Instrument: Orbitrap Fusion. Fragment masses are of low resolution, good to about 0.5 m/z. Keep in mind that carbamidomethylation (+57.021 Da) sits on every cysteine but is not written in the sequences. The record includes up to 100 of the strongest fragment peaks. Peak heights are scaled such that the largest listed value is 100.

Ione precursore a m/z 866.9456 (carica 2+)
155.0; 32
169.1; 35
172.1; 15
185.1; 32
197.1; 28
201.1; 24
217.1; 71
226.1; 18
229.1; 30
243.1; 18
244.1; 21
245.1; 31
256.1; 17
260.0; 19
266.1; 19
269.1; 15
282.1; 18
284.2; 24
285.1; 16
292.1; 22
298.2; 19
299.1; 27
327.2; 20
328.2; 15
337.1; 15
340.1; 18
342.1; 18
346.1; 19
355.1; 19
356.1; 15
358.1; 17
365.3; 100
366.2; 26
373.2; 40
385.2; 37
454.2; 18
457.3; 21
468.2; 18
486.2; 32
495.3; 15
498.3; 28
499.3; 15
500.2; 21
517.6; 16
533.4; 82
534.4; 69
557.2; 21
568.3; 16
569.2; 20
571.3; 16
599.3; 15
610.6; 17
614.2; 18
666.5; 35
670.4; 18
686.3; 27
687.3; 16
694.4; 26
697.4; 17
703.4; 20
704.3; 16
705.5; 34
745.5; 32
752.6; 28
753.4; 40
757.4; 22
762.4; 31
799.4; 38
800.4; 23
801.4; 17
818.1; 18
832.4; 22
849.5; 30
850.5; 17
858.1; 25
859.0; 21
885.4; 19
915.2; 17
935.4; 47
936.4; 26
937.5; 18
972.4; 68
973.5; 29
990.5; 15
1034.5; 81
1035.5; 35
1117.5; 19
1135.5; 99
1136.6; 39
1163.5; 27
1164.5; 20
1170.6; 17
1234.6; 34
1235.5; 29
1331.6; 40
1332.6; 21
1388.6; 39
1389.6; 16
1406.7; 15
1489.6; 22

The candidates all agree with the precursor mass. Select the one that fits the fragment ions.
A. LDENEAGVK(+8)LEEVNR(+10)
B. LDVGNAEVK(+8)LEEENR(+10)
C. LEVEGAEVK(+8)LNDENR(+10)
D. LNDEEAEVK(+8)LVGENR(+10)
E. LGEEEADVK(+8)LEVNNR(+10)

B fits best.

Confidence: 0.99
Annotated peaks:
- 185.1: y1
- 201.1: a2
- 229.1: b2
- 282.1: y2-NH3
- 299.1: y2
- 328.2: b3
- 385.2: b4
- 468.2: y7^2+ or b9^2+
- 557.2: y4
- 686.3: y5
- 703.4: y12^2+
- 799.4: y6
- 800.4: y6 iso1
- 858.1: precursor-H2O^2+
- 935.4: y7
- 936.4: y7 iso1
- 1034.5: y8
- 1035.5: y8 iso1
- 1163.5: y9
- 1164.5: y9 iso1
- 1234.6: y10
- 1235.5: y10 iso1
- 1406.7: a13